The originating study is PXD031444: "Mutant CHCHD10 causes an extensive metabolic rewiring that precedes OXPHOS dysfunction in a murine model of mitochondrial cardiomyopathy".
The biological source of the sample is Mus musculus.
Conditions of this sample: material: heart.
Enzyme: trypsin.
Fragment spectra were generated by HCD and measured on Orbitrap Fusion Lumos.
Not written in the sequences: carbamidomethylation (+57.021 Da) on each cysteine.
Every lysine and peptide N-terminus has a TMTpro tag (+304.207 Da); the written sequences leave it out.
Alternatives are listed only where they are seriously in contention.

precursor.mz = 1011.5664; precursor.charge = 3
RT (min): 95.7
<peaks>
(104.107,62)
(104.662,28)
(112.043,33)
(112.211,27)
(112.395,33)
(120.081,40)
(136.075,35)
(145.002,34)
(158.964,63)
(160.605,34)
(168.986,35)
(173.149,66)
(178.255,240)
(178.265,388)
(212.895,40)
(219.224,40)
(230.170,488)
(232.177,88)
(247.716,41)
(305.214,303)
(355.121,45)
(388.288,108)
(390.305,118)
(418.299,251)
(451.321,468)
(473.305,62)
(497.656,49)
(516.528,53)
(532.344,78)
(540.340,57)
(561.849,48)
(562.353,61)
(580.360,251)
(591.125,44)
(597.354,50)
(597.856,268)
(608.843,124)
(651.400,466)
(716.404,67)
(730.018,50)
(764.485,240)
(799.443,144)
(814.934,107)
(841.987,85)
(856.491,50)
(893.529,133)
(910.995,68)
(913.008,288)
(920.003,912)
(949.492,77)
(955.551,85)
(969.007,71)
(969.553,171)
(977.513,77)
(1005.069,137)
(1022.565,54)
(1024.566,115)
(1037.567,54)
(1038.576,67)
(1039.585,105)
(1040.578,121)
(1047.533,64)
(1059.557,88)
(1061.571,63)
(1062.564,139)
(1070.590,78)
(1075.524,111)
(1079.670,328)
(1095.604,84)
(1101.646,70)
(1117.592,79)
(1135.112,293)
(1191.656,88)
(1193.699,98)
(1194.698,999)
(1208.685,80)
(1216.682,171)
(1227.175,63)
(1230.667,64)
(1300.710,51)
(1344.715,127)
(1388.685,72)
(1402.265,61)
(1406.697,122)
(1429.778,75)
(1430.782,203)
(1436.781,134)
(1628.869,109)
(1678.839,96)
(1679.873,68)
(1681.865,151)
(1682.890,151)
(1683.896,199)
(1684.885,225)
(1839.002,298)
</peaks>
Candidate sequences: unassigned
Precursor neutral mass: 3031.677 Da